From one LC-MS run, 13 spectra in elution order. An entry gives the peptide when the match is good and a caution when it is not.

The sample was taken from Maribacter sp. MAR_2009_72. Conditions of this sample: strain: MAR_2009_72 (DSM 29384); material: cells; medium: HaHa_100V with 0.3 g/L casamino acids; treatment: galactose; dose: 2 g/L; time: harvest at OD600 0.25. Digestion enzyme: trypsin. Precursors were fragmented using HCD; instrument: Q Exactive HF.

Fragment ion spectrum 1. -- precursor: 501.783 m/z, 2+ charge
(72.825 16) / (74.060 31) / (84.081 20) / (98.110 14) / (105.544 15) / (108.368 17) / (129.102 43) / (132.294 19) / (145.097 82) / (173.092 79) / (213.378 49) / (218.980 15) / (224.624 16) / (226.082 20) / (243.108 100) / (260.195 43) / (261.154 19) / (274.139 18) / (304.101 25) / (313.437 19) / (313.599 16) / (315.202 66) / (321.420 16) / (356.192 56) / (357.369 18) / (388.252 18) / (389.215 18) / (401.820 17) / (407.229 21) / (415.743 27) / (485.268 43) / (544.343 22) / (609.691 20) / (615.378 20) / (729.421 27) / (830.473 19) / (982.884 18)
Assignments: 315.202 -> y3, 544.343 -> y5, 615.378 -> y6, 729.421 -> y7, 830.473 -> y8, 415.743 -> y8++, 173.092 -> b2, 274.139 -> b3, 129.102 -> y1-H2O, 407.229 -> y8-NH3++, 74.060 -> a1, 145.097 -> a2, 84.081 -> Imm-K-NH3
Shortlist:
1) TATNATKPAK - firm, 99%
Modified residues: none; Formula: C42H75N13O15; Calculated monoisotopic mass: 1001.5506 Da; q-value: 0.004

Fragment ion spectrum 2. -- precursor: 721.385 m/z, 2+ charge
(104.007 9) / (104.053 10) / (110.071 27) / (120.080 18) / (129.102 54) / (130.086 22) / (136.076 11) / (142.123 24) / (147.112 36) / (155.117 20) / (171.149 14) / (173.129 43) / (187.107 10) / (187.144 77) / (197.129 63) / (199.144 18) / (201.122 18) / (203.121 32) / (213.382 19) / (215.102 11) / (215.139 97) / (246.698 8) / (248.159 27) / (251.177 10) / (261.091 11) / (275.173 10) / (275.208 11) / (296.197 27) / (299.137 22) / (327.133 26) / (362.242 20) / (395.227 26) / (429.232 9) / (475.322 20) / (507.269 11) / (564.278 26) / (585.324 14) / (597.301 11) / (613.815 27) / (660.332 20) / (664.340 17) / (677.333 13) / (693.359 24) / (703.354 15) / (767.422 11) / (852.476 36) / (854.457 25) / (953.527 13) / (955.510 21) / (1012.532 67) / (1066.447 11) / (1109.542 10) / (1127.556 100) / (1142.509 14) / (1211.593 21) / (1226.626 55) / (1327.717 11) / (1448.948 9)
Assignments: 147.112 -> y1, 275.208 -> y2, 362.242 -> y3, 475.322 -> y4, 767.422 -> y6, 854.457 -> y7, 955.510 -> y8, 1012.532 -> y9, 1127.556 -> y10, 564.278 -> y10++, 1226.626 -> y11, 613.815 -> y11++, 664.340 -> y12++, 215.139 -> b2, 429.232 -> b4, 129.102 -> y1-H2O, 130.086 -> y1-NH3, 1109.542 -> y10-H2O, 197.129 -> b2-H2O, 296.197 -> b3-H2O, 187.144 -> a2, 173.129 -> int. TV-CO, 187.107 -> int. VD-CO, 201.122 -> int. TV, 215.102 -> int. VD, 136.076 -> Imm-Y
Shortlist:
1) ITVDGTSYELSKK isolated at M+1 - firm, 99%
Modified residues: none; Formula: C63H105N15O23; Calculated monoisotopic mass: 1439.7508 Da; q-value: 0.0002

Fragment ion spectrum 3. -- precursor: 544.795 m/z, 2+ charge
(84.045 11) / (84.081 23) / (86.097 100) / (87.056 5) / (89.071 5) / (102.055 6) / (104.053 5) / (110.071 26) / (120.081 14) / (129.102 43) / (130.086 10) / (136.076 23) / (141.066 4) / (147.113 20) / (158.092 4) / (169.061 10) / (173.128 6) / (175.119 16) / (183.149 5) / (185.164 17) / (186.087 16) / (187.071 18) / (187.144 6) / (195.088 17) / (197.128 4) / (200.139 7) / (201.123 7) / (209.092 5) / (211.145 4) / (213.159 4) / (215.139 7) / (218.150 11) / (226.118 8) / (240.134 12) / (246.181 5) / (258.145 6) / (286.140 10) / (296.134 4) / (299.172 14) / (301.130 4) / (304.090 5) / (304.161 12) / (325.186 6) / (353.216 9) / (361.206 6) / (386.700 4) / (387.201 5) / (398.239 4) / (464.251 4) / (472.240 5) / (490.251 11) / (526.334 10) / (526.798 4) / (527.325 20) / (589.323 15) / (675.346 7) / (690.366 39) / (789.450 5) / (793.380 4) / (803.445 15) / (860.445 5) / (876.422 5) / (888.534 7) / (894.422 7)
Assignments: 147.113 -> y1, 218.150 -> y2, 361.206 -> y3, 490.251 -> y4, 589.323 -> y5, 690.366 -> y6, 803.445 -> y7, 187.071 -> b2, 286.140 -> b3, 129.102 -> y1-H2O, 130.086 -> y1-NH3, 200.139 -> y2-H2O, 201.123 -> y2-NH3, 472.240 -> y4-H2O, 169.061 -> b2-H2O, 102.055 -> a1, 258.145 -> a3, 84.045 -> Imm-E-H2O, 84.081 -> Imm-K-NH3, 86.097 -> Imm-L/I
Shortlist:
1) EGVITVEE(+14.02)AK - good, 85%
2) EGVITVE(+14.02)EAK - speculative, 5%
Modified residues: methylation on E8; Formula: C47H81N11O18; Calculated monoisotopic mass: 1087.5761 Da; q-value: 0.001

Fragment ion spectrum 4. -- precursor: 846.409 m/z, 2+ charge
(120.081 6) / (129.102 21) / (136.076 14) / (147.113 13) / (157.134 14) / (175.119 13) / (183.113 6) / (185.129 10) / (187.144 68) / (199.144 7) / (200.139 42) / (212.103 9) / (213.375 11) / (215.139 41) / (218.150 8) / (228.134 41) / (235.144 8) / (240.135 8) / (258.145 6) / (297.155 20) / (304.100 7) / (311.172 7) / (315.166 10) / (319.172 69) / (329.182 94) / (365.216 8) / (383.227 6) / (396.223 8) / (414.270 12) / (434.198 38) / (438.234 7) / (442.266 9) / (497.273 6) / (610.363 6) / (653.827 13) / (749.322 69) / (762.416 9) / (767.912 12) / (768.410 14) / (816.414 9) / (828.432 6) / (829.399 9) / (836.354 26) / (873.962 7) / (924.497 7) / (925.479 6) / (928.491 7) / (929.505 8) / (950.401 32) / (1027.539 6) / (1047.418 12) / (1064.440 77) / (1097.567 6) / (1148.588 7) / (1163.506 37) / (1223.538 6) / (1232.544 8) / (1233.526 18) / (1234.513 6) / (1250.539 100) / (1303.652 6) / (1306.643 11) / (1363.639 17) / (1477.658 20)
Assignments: 175.119 -> y1, 319.172 -> y3, 434.198 -> y4, 749.322 -> y7, 836.354 -> y8, 950.401 -> y9, 1064.440 -> y10, 1163.506 -> y11, 1250.539 -> y12, 1477.658 -> y14, 215.139 -> b2, 329.182 -> b3, 442.266 -> b4, 1047.418 -> y10-NH3, 311.172 -> b3-H2O, 925.479 -> b9-H2O, 187.144 -> a2, 414.270 -> a4, 200.139 -> int. IN-CO, 228.134 -> int. IN, 297.155 -> int. NIS-H2O, 315.166 -> int. NIS
Shortlist:
1) TINISVNNSPSMN(+0.98)GSR - firm, 99%
Modified residues: deamidation on N13; Formula: C67H114N22O27S; Calculated monoisotopic mass: 1690.7944 Da; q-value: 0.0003

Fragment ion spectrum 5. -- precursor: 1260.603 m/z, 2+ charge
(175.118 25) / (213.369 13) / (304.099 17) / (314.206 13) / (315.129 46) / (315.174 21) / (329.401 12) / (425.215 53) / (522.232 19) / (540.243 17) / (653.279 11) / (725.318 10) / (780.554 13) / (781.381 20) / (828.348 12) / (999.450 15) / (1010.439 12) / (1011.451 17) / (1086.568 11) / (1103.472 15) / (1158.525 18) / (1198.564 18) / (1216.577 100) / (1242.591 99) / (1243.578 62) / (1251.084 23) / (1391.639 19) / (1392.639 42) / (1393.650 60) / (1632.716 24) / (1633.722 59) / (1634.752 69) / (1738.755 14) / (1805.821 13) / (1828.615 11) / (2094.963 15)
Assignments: 175.118 -> y1, 425.215 -> y3, 540.243 -> y4, 781.381 -> y6, 1010.439 -> y8, 1391.639 -> y11, 1632.716 -> y14, 314.206 -> b3, 522.232 -> y4-H2O, 1011.451 -> y8 M+1, 1392.639 -> y11 M+1, 1393.650 -> y11 M+2, 1633.722 -> y14 M+1
Shortlist:
1) SILAGGQSGNPGSPHFNDQIDSYR isolated at M+3 - good, 85%
Modified residues: none; Formula: C107H161N33O38; Calculated monoisotopic mass: 2516.1680 Da; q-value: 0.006

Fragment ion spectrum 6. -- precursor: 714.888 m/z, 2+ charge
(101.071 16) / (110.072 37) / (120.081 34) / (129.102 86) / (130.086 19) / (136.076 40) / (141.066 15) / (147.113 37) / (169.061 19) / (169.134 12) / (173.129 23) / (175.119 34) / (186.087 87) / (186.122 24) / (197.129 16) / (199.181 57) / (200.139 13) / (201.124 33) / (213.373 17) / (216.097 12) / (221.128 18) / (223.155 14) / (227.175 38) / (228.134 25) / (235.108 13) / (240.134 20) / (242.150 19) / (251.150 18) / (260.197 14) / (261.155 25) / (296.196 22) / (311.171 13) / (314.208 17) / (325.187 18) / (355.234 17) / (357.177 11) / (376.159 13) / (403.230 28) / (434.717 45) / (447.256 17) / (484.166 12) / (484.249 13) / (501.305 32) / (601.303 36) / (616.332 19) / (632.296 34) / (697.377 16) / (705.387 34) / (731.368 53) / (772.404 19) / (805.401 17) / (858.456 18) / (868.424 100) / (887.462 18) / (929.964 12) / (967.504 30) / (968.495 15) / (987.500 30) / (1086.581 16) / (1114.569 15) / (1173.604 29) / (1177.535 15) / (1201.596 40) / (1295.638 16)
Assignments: 175.119 -> y1, 403.230 -> y3, 632.296 -> y5, 731.368 -> y6, 868.424 -> y7, 434.717 -> y7++, 967.504 -> y8, 484.249 -> y8++, 1114.569 -> y9, 1201.596 -> y10, 601.303 -> y10++, 227.175 -> b2, 314.208 -> b3, 296.196 -> b3-H2O, 199.181 -> a2, 705.387 -> prec-H2O++, 173.129 -> int. LS-CO, 201.124 -> int. LS, 235.108 -> int. SF, 110.072 -> Imm-H, 120.081 -> Imm-F
Shortlist:
1) LLSFVHVNDVER isolated at M+1 - firm, 99%
Modified residues: none; Formula: C64H102N18O19; Calculated monoisotopic mass: 1426.7569 Da; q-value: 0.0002

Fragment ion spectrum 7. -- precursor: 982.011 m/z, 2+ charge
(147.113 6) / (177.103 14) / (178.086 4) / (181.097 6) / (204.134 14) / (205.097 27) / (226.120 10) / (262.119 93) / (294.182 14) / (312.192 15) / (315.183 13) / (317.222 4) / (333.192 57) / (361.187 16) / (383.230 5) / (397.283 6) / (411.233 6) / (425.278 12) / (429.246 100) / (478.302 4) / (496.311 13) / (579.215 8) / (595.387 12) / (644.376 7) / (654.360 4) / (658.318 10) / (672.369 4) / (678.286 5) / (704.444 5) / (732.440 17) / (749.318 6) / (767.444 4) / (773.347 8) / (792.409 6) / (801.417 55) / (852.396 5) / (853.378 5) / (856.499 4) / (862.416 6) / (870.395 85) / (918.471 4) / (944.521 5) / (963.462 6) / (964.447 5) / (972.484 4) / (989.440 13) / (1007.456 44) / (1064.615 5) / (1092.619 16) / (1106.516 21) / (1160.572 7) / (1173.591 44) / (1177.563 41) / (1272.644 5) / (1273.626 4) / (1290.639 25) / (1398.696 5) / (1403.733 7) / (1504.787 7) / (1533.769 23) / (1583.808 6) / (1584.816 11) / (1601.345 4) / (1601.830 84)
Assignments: 147.113 -> y1, 204.134 -> y2, 429.246 -> y4, 658.318 -> y6, 773.347 -> y7, 870.395 -> y8, 1007.456 -> y9, 1106.516 -> y10, 1177.563 -> y11, 1290.639 -> y12, 1403.733 -> y13, 1504.787 -> y14, 1601.830 -> y15, 801.417 -> y15++, 205.097 -> b2, 262.119 -> b3, 361.187 -> b4, 672.369 -> b7, 856.499 -> b9, 1092.619 -> b11, 1533.769 -> b15, 411.233 -> y4-H2O, 853.378 -> y8-NH3, 989.440 -> y9-H2O, 1272.644 -> y12-H2O, 1273.626 -> y12-NH3, 1583.808 -> y15-H2O, 1584.816 -> y15-NH3, 792.409 -> y15-H2O++, 654.360 -> b7-H2O, 767.444 -> b8-H2O, 177.103 -> a2, 333.192 -> a4, 644.376 -> a7, 226.120 -> int. PQ, 294.182 -> int. PTL-H2O, 312.192 -> int. PTL, 397.283 -> int. LIAV, 425.278 -> int. PTLI, 496.311 -> int. PTLIA
Shortlist:
1) GFGVPTLIAVHPN(+0.98)NDPQGK isolated at M+1 - good, 85%
2) GFGVPTLIAVHPNN(+0.98)DPQGK isolated at M+1 - speculative, 5%
Modified residues: deamidation on N13; Formula: C88H136N24O27; Calculated monoisotopic mass: 1961.0007 Da

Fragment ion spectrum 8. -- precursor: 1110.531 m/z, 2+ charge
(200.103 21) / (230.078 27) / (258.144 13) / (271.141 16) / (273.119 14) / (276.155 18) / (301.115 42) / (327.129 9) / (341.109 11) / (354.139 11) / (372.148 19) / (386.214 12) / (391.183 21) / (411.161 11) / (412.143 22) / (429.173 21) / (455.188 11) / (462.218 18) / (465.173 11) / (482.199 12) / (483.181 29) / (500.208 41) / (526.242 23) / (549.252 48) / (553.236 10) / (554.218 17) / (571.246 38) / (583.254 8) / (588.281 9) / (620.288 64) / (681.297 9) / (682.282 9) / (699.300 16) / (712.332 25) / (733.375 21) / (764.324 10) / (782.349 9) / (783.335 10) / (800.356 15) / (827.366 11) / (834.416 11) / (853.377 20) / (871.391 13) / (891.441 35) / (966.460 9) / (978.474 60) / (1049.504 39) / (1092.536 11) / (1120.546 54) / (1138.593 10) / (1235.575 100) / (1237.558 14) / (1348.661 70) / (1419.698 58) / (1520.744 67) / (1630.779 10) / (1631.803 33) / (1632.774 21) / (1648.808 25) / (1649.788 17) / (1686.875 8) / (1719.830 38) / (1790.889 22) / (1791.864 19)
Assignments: 276.155 -> y2, 391.183 -> y3, 462.218 -> y4, 549.252 -> y5, 620.288 -> y6, 733.375 -> y7, 834.416 -> y8, 891.441 -> y9, 978.474 -> y10, 1049.504 -> y11, 1120.546 -> y12, 1235.575 -> y13, 1348.661 -> y14, 1419.698 -> y15, 1520.744 -> y16, 1648.808 -> y17, 1719.830 -> y18, 1790.889 -> y19, 230.078 -> b3, 301.115 -> b4, 429.173 -> b5, 500.208 -> b6, 571.246 -> b7, 699.300 -> b8, 800.356 -> b9, 871.391 -> b10, 258.144 -> y2-H2O, 1630.779 -> y17-H2O, 411.161 -> b5-H2O, 412.143 -> b5-NH3, 482.199 -> b6-H2O, 483.181 -> b6-NH3, 553.236 -> b7-H2O, 554.218 -> b7-NH3, 681.297 -> b8-H2O, 682.282 -> b8-NH3, 782.349 -> b9-H2O, 783.335 -> b9-NH3, 853.377 -> b10-H2O, 966.460 -> b11-H2O, 273.119 -> a4, 200.103 -> int. AQ, 271.141 -> int. AQA
Shortlist:
1) GGDAQAAQTAIDAASGTIASADEK isolated at M+1 - firm, 99%
Modified residues: none; Formula: C89H147N27O39; Calculated monoisotopic mass: 2218.0349 Da; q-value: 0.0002

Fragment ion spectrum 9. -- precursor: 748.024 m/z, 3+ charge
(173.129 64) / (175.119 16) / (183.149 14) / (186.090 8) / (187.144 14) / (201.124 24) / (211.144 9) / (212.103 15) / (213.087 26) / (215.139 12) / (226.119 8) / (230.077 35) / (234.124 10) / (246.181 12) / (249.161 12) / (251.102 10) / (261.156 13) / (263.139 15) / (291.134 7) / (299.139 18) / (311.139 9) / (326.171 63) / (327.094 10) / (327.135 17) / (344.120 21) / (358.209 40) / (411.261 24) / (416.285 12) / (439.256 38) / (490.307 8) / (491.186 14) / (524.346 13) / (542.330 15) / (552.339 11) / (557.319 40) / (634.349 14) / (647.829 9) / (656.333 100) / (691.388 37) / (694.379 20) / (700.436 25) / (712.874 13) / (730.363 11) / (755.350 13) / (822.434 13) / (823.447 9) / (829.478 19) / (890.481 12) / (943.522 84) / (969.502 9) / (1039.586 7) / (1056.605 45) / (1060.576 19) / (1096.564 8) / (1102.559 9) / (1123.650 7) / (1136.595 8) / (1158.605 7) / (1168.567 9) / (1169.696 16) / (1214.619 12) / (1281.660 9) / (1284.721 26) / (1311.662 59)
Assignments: 175.119 -> y1, 557.319 -> y4, 694.379 -> y5, 822.434 -> y6, 969.502 -> y7, 1214.619 -> y10, 1311.662 -> y11, 656.333 -> y11++, 712.874 -> y12++, 230.077 -> b2, 344.120 -> b3, 491.186 -> b4, 327.094 -> b3-NH3
Shortlist:
1) DNNFYYIPGSTFQHPVWR isolated at M+1 - firm, 99%
Modified residues: none; Formula: C106H141N27O28; Calculated monoisotopic mass: 2240.0439 Da; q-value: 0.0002

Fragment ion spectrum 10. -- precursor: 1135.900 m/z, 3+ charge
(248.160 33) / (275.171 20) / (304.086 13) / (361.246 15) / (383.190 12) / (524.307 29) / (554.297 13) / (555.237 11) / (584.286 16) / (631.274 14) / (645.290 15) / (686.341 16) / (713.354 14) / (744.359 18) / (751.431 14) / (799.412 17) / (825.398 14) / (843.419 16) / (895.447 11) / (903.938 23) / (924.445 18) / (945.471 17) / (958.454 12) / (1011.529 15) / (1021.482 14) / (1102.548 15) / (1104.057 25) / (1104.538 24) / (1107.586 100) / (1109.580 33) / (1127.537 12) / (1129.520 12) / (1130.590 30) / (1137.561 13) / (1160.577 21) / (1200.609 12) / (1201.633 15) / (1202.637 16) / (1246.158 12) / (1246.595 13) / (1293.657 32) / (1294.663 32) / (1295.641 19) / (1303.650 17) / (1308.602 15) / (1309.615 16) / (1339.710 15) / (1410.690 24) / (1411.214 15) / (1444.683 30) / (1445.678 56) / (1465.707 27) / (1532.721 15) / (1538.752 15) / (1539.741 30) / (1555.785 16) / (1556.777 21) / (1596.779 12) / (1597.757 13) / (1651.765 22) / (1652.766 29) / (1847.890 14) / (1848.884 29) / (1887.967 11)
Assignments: 275.171 -> y3, 1130.590 -> y11, 1201.633 -> y12, 1887.967 -> y17, 1160.577 -> y21++, 799.412 -> b7, 1137.561 -> b20++, 1444.683 -> b26++, 1021.482 -> y19-H2O++, 1294.663 -> y24-NH3++, 1465.707 -> y27-NH3++, 1596.779 -> b15-NH3, 1556.777 -> b28-NH3++, 1202.637 -> y12 M+1
Shortlist:
1) VLEDKDVDAVFIATPEHWHAPMAIMALQAGK isolated at M+2 - tentative, 55%

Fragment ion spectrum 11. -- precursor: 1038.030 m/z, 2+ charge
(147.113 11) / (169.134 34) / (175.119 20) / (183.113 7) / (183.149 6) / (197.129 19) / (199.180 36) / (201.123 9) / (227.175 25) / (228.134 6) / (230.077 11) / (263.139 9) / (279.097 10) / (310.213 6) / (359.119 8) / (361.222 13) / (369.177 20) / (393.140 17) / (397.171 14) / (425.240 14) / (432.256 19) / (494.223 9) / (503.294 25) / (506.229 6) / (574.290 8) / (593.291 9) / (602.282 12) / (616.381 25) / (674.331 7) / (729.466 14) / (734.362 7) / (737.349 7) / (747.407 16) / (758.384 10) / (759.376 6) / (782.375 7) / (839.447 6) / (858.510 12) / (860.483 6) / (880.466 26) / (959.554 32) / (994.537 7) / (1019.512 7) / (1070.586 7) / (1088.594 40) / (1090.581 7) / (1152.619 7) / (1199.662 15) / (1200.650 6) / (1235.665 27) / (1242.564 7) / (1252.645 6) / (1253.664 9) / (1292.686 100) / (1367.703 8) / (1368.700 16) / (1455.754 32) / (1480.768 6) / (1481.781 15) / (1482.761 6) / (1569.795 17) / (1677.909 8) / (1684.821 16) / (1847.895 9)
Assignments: 175.119 -> y1, 361.222 -> y3, 432.256 -> y4, 503.294 -> y5, 616.381 -> y6, 729.466 -> y7, 858.510 -> y8, 959.554 -> y9, 1088.594 -> y10, 1235.665 -> y11, 1292.686 -> y12, 1455.754 -> y13, 1569.795 -> y14, 1684.821 -> y15, 1847.895 -> y16, 227.175 -> b2, 782.375 -> b6, 1070.586 -> y10-H2O, 602.282 -> b5-NH3, 199.180 -> a2, 230.077 -> int. DN, 279.097 -> int. YD, 393.140 -> int. YDN, 506.229 -> int. IYDN
Shortlist:
1) LIYDNYGFETEILAASVR isolated at M+1 - firm, 99%
Modified residues: none; Formula: C95H144N22O30; Calculated monoisotopic mass: 2073.0419 Da; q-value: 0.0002

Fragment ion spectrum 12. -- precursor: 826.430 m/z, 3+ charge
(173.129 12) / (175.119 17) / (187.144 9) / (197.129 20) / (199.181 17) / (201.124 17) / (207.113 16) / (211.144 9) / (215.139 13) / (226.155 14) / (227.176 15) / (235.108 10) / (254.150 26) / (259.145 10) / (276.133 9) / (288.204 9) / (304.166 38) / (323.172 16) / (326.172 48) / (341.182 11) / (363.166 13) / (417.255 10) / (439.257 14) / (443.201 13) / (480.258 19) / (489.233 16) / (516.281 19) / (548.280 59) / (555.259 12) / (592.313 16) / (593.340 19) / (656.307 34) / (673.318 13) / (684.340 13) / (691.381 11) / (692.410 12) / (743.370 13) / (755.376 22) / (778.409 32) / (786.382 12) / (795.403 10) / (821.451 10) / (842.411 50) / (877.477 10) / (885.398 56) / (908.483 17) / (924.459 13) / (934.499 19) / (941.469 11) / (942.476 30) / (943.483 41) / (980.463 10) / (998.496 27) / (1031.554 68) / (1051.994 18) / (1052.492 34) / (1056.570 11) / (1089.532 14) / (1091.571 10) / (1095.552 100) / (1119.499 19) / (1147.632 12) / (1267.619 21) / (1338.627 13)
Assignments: 555.259 -> y4, 656.307 -> y5, 755.376 -> y6, 842.411 -> y7, 941.469 -> y8, 998.496 -> y9, 1095.552 -> y10, 548.280 -> y10++, 304.166 -> b3, 417.255 -> b4, 942.476 -> b8, 592.313 -> y5-CH4SO, 691.381 -> y6-CH4SO, 778.409 -> y7-CH4SO, 877.477 -> y8-CH4SO, 934.499 -> y9-CH4SO, 1031.554 -> y10-CH4SO, 516.281 -> y10-CH4SO++, 924.459 -> b8-H2O, 254.150 -> int. PGV, 326.172 -> int. PVE, 341.182 -> int. PGVS, 363.166 -> int. SFQ, 439.257 -> int. PVEI, 489.233 -> int. YPVE, 943.483 -> b8 M+1
Shortlist:
1) GVFLSFQYPVEIPGVSVTNFM(+15.99)K isolated at M+2 - firm, 99%
Modified residues: oxidation on M21; Formula: C117H175N25O32S; Calculated monoisotopic mass: 2474.2556 Da; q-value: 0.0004

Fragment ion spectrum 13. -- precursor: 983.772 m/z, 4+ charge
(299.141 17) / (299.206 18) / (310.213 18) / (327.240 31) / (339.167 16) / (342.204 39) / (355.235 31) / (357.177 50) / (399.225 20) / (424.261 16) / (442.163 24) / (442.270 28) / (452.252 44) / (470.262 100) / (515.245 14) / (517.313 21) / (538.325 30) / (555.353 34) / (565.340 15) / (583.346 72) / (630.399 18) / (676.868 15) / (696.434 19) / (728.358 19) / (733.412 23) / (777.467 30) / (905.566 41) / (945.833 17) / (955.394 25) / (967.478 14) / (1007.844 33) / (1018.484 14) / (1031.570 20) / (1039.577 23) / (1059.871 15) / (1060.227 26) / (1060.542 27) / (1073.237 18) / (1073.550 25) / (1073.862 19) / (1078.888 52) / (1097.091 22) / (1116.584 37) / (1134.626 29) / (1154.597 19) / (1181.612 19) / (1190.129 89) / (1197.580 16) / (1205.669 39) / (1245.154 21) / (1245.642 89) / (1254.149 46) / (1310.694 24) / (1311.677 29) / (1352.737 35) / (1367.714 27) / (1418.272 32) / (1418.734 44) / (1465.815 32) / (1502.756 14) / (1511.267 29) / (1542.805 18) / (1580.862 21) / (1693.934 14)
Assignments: 517.313 -> y4, 630.399 -> y5, 777.467 -> y6, 905.566 -> y7, 1134.626 -> y9, 1205.669 -> y10, 1352.737 -> y11, 676.868 -> y11++, 1465.815 -> y12, 733.412 -> y12++, 1580.862 -> y13, 1693.934 -> y14, 1039.577 -> y17++, 1097.091 -> y18++, 1190.129 -> y20++, 1254.149 -> y21++, 1367.714 -> y23++, 945.833 -> y24+++, 1511.267 -> y26++, 1007.844 -> y26+++, 1059.871 -> y28+++, 1078.888 -> y29+++, 1116.584 -> y30+++, 355.235 -> b4, 470.262 -> b5, 583.346 -> b6, 696.434 -> b7, 1310.694 -> b14, 1181.612 -> y20-NH3++, 1245.154 -> y21-H2O++, 1245.642 -> y21-NH3++, 1502.756 -> y26-NH3++, 452.252 -> b5-H2O, 565.340 -> b6-H2O, 327.240 -> a4, 442.270 -> a5, 555.353 -> a6, 342.204 -> int. LID, 399.225 -> int. GLID
Shortlist:
1) AGLIDILGGVGETNIQGEDQQKLDLFANDKFIQTLR isolated at M+2 - good, 90%
2) AGLIDILGGVGETN(+0.98)IQGEDQQKLDLFANDKFIQTLR isolated at M+1 - speculative, 10%
Modified residues: none; Formula: C173H281N47O57; Calculated monoisotopic mass: 3929.0534 Da; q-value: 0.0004